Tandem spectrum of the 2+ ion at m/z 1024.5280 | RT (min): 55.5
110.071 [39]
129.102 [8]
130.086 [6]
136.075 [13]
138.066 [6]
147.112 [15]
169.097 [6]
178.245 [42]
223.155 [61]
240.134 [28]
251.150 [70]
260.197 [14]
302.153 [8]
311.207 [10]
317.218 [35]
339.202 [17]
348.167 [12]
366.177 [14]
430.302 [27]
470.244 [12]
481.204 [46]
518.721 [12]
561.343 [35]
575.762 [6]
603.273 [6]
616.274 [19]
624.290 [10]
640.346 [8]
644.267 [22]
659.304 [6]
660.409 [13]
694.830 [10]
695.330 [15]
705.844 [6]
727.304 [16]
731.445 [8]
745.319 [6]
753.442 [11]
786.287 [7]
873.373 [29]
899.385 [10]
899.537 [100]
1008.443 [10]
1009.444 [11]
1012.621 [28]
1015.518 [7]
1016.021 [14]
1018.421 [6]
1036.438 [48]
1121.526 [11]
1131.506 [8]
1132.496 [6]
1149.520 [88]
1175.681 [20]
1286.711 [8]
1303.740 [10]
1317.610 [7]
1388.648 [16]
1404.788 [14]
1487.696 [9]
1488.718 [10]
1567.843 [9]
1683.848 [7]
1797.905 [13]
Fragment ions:
147.112 y_1
260.197 y_2
317.218 y_3
430.302 y_4
561.343 y_5
660.409 y_6
731.445 y_7
899.537 y_9
1012.621 y_10
1175.681 y_11
1303.740 y_12
1404.788 y_13
1567.843 y_14
1797.905 y_16
251.150 b_2
366.177 b_3
481.204 b_4
644.267 b_5
745.319 b_6
873.373 b_7
1036.438 b_8
1149.520 b_9
1317.610 b_11
659.304 b_11 2+
1388.648 b_12
694.830 b_12 2+
129.102 y_1-H2O
130.086 y_1-NH3
1286.711 y_12-NH3
348.167 b_3-H2O
727.304 b_6-H2O
1018.421 b_8-H2O
1131.506 b_9-H2O
1132.496 b_9-NH3
223.155 a_2
616.274 a_5
1008.443 a_8
1121.526 a_9
1015.518 precursor-H2O 2+
1016.021 precursor-NH3 2+
169.097 PA internal
240.134 PAA internal
302.153 AVM internal
339.202 PAAV internal
470.244 PAAVM internal
110.071 H immonium
136.075 Y immonium
695.330 b_12 2+ iso1
1009.444 a_8 iso1
Candidate: HLDDYTQYLPAAVMLGLK
Confidence in the match: 0.99
Close rivals: nothing close
Modifications: none
Monoisotopic mass: 2047.0448 Da
Mass error: -1.7 ppm
Cleavages seen: 15 of 17

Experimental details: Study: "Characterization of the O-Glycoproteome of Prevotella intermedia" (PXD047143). This one is from Prevotella intermedia ATCC 25611 = DSM 20706. Cleaved with trypsin. Measurements were performed with Orbitrap Fusion Lumos as the instrument.